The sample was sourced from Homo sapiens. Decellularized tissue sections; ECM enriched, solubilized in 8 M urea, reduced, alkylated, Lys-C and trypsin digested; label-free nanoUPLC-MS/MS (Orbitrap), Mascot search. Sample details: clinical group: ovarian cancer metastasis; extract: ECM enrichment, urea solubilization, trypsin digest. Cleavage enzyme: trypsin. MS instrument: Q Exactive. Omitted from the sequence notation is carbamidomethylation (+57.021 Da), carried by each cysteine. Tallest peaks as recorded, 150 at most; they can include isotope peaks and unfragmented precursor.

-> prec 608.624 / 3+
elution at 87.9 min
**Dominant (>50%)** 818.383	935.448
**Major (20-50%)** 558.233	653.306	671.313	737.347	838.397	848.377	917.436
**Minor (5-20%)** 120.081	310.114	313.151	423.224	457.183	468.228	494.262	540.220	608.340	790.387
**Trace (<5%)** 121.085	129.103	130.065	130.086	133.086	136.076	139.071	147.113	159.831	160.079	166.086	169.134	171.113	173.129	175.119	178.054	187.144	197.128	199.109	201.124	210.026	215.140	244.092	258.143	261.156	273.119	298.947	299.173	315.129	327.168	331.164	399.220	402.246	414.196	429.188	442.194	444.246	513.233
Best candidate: DGHFTLFAPTNEAFEK [very high]
PTMs: none | Formula: C84H118N20O26 | Monoisotopic mass: 1822.8526 Da | Organism: Homo sapiens | Neutral mass: 1822.850 Da
Assigned peaks: 147.113 -> y1 +K; 423.224 -> y3 +FE; 494.262 -> y4 +A; 737.347 -> y6 +NE; 838.397 -> y7 +T; 935.448 -> y8 +P; 468.228 -> y8++; 310.114 -> b3 +DGH; 457.183 -> b4 +F; 558.233 -> b5 +T; 671.313 -> b6 +L; 818.383 -> b7 +F; 129.103 -> y1-H2O; 130.086 -> y1-NH3; 258.143 -> y2-H2O; 917.436 -> y8-H2O; 540.220 -> b5-H2O; 653.306 -> b6-H2O; 429.188 -> a4; 790.387 -> a7; 171.113 -> internal PT-CO; 187.144 -> internal TL-CO; 197.128 -> internal TL-H2O; 199.109 -> internal PT; 215.140 -> internal TL; 244.092 -> internal NE; 313.151 -> internal PTN; 315.129 -> internal NEA; 442.194 -> internal PTNE; 513.233 -> internal PTNEA; 120.081 -> imm(F); 121.085 -> imm(F) isotope